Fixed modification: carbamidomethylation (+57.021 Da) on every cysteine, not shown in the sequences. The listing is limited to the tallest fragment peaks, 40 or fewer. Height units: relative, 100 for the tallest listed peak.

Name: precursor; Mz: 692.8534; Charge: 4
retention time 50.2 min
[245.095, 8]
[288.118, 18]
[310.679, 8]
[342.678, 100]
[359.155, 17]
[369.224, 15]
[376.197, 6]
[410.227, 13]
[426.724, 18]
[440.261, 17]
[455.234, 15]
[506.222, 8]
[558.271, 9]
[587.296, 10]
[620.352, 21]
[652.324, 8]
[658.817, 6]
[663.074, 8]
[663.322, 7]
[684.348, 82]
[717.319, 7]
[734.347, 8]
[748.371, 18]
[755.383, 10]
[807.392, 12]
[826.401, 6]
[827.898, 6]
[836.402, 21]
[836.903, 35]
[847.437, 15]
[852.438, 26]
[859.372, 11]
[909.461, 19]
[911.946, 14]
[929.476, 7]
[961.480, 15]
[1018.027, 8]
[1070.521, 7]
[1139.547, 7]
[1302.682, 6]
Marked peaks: y(6)^2 (342.678), y(6) (684.348), y(8) (852.438), y(6)-CH4SO (620.352), y(9) (909.461), y(8)^2 (426.724), b(3) (288.118), b(4) (359.155), y(4) (440.261), y(19)^2 (961.480), b(8) (847.437), y(9)^2 (455.234), y(3) (369.224), y(18)^2 (911.946), y(7) (755.383), y(5) (587.296), b(5) (506.222), y(6)-CH4SO^2 (310.679), internal PM(+15.99) (245.095), y(20)^2 (1018.027), b(7) (734.347), b(9)-NH3 (929.476), b(7)-NH3 (717.319), internal FGK(+43.01) (376.197), b(12) (1302.682)
First choice: SAEAFGK(+43.01)IVAERPGTNSTGPAPM(+15.99)APPR
Certainty: highly likely
PTMs: carbamylation on K7 and oxidation on M23 | Calculated mass: 2767.3712 Da | Precursor mass error: +4.8 ppm | Bonds covered: 14 of 26 | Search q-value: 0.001 | Species: Homo sapiens | Order taken from the database: S1-E3, G6-K7, A10-R12, P13-T18, P25-R27

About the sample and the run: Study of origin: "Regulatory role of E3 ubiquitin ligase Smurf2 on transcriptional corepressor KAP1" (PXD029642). The specimen is from Homo sapiens. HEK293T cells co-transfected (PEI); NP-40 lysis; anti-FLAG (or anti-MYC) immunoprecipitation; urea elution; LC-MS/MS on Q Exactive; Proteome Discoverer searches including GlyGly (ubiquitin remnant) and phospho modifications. Sample conditions: strain: HEK293T; material: cells; genotype: FLAG-KAP1 overexpression. Protein digestion was performed with trypsin. Instrument: Q Exactive, HCD.